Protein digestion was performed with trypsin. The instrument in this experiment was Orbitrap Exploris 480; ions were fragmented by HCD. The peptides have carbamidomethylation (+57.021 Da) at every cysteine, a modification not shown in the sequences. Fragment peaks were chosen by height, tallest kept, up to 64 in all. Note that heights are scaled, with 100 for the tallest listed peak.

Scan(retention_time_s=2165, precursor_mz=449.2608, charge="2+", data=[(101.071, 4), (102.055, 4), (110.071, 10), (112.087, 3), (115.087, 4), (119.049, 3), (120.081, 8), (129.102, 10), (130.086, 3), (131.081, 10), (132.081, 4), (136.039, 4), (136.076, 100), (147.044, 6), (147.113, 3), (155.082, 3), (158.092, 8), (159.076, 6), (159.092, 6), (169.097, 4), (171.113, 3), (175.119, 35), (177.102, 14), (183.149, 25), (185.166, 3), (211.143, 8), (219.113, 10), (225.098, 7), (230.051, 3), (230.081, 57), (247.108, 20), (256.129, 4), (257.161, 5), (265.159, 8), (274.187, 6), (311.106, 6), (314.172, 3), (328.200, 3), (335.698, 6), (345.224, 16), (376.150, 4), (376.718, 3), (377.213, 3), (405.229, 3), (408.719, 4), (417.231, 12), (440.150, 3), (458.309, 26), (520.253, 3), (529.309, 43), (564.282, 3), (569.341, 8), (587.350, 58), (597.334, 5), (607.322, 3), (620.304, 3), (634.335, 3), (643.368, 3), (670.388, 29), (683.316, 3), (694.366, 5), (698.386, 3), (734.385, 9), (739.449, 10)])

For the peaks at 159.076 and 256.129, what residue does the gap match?
Between the peaks lies a gap of 97.053, matching proline (P), for which the residue mass is 97.053.

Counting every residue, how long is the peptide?
9 residues in total.

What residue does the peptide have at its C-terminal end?
R, arginine.

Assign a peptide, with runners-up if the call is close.
SAPIPASVR - strong

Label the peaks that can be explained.
  175.119 y1+
  274.187 y2+
  529.309 y5+
  265.159 y5++
  739.449 y7+
  159.076 b2+
  256.129 b3+
  158.092 y1-NH3+
  257.161 y2-NH3+
  131.081 a2+
  112.087 imm R-NH3

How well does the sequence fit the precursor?
m/z (calc) = 449.2613; error = -1.0 ppm.

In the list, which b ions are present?
b2 and b3.